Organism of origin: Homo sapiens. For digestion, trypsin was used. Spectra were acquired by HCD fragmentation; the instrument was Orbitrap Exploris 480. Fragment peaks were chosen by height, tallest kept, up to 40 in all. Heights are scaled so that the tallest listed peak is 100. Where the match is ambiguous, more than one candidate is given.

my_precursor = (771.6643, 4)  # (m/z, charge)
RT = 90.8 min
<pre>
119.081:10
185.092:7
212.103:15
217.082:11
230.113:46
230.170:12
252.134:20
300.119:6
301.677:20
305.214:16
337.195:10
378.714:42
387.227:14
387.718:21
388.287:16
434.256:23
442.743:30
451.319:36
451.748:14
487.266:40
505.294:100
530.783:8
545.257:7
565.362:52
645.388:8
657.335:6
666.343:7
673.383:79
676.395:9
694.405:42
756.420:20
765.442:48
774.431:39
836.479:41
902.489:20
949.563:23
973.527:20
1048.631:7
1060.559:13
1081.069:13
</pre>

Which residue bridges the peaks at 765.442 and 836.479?
Peak-to-peak difference 71.037; matches alanine (A), residue mass 71.037.

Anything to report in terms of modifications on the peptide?
Yes, a TMTpro tag on the N-terminus and a TMTpro tag on K24.

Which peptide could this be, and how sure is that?
[+304.2071]-EAPATQASSTTQLTDTQVLAAENK[+304.2071] (prob. 0.99)

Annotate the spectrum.
int TQ-H2O 212.103; int TD 217.082; int TQ 230.113; tag ion 305.214; b1 434.256; y1 451.319; b2 505.294; y2 565.362; a4 645.388; b4 673.383; y3-H2O 676.395; y3 694.405; b5-H2O 756.420; y4 765.442; b5 774.431; y5 836.479; b6 902.489; y6 949.563; b7 973.527; y7 1048.631; b8 1060.559

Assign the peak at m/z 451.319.
The identity of the m/z 451.319 peak is y1: the last residue (K), charge 1+.

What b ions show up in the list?
b1, b2, b4, b5, b6, b7 and b8.